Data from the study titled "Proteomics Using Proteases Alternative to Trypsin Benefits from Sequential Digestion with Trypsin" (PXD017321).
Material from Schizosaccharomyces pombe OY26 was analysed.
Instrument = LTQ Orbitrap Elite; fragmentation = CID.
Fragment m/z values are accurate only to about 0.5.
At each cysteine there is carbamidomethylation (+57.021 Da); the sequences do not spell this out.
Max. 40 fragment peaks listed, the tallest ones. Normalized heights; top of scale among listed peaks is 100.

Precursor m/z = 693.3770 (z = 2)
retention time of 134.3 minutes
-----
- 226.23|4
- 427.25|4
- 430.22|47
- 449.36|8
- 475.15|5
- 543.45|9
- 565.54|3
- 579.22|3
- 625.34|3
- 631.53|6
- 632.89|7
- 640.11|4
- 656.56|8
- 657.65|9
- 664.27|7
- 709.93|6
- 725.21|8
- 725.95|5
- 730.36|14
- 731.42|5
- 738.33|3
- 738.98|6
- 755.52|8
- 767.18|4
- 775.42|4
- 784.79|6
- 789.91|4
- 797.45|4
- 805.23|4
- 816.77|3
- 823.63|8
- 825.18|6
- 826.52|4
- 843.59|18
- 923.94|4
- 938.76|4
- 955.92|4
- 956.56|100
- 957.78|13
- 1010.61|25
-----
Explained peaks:
y3 430.22
y4 543.45
y5 656.56
y6 755.52
y7 826.52
y9 1010.61
b6 631.53
b7 730.36
b8 843.59
b9 956.56
b7 13C 731.42
ID: DLFPSAVLIPQW
Confidence: 0.99
Elemental formula: C68H100N14O17
Monoisotopic mass: 1384.7391 Da
Mass error: +0.3 ppm
Backbone bonds with an ion: 6 of 11
Protein: Uncharacterized protein C17C9.11c (SPAC17C9.11c, Q10483)
Protein positions: 229-240
Observed mass: 1384.739 Da